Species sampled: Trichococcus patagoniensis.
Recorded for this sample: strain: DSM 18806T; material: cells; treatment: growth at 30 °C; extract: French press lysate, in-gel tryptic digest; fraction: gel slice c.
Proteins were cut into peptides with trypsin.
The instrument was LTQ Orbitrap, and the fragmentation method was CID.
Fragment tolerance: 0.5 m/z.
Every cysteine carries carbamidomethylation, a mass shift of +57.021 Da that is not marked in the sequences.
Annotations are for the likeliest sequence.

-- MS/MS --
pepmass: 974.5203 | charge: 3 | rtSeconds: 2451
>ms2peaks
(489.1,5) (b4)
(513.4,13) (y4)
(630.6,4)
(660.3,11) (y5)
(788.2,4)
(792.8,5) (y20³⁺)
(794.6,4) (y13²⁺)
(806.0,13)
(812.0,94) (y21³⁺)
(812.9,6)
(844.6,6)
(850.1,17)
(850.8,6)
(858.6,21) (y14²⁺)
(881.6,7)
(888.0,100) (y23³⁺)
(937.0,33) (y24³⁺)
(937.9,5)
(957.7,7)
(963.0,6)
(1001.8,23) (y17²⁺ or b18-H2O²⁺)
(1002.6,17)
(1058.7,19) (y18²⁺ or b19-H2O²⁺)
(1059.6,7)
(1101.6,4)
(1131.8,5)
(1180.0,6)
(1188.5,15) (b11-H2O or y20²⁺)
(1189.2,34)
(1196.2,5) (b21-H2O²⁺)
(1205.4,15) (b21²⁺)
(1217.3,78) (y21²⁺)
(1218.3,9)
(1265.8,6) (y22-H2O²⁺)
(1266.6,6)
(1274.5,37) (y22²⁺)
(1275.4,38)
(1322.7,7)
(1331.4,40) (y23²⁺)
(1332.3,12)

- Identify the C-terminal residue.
  Arginine, R.

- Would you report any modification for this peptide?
  No modification to report.

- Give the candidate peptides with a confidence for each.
    LFLDGPYLATDKTVEVEQNKFPLQR - 0.99

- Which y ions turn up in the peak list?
  y4, y5, y13, y14, y20, y21, y22, y23 and y24.

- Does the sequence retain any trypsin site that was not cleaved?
  2 missed, following K12 and K20.

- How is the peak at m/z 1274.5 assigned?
  The signal at m/z 1274.5 is annotated y22²⁺: the last 22 residues (DGPYLATDKTVEVEQNKFPLQR), charge 2+.

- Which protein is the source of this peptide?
  Galactose mutarotase-like enzyme (C8U37_10823, A0A2T5IKV4), residues 172 to 196.